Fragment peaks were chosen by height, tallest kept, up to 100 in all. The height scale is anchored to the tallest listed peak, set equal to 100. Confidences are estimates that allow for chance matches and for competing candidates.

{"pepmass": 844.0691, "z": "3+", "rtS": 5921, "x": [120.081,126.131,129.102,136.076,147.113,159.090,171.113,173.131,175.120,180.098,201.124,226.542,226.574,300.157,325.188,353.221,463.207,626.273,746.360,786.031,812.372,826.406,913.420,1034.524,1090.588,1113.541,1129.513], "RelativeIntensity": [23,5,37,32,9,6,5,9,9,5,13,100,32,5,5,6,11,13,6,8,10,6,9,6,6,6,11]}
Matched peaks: 175.120 y1+ +R; 463.207 y4+ +GAC[Carbamidomethyl]; 626.273 y5+ +Y; 812.372 y7+ +SV; 913.420 y8+ +T; 1129.513 y10+ +SE; 201.124 a2+; 300.157 int GIE; 325.188 int IPN; 136.076 Imm-Y
Candidate sequences:
1) EVGIEIPNLC[Carbamidomethyl]YLSETSVYGAC[Carbamidomethyl]R (fairly high, 90%)
Calculated monoisotopic mass: 2529.1880 Da
Error: -1.0 ppm
Share of listed intensity explained: 30%
Bonds covered: 6 of 21
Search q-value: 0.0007
Measured neutral mass: 2529.185 Da

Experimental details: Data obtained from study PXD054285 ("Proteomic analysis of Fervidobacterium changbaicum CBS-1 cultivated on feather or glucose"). The sample analysed here came from Fervidobacterium changbaicum. Sample details: strain: CBS-1; genome: CP026721. Enzymatic digestion was performed using trypsin. Acquisition instrument: Orbitrap Exploris 480.